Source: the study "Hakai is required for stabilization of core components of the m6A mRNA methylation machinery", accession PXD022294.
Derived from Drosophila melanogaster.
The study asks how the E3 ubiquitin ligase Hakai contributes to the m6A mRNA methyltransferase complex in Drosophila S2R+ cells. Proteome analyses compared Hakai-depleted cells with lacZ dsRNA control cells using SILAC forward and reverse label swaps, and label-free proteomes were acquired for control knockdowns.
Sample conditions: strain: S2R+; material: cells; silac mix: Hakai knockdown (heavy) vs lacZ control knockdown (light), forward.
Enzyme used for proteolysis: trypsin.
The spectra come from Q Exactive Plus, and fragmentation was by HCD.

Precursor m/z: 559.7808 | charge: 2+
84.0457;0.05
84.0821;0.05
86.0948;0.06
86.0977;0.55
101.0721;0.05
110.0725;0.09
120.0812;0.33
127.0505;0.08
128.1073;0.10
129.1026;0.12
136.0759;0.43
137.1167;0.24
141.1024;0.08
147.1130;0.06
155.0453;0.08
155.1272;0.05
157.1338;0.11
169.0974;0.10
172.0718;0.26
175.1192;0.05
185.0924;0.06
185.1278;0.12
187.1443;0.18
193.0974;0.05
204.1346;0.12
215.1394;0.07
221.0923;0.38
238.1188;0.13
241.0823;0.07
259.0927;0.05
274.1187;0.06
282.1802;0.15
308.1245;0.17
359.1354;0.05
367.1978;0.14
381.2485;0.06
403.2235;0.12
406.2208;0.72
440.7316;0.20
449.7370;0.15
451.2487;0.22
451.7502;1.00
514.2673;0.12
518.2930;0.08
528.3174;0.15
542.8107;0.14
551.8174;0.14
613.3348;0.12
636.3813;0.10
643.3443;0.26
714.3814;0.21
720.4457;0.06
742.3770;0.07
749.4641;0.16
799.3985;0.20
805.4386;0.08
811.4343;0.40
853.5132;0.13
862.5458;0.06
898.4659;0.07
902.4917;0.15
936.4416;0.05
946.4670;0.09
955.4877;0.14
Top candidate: YGSPADFVPR(+10.01) (prob. 99%)
PTMs: a heavy SILAC label on R10; Theoretical neutral mass: 1117.5432 Da; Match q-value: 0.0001; Taxon: Drosophila melanogaster; Precursor neutral mass: 1117.547 Da; Stretches of unproven order: none
Labelled peaks: F immonium at 120.0812 | Y immonium at 136.0759 | y1 at 185.1278 | a2 at 193.0974 | b2 at 221.0923 | y2 at 282.1802 | b3 at 308.1245 | y3 at 381.2485 | y7(2+) at 406.2208 | y8-H2O(2+) at 440.7316 | y8(2+) at 449.7370 | y4 at 528.3174 | y5 at 643.3443 | y6 at 714.3814 | y7 at 811.4343 | y8 at 898.4659 | y9 at 955.4877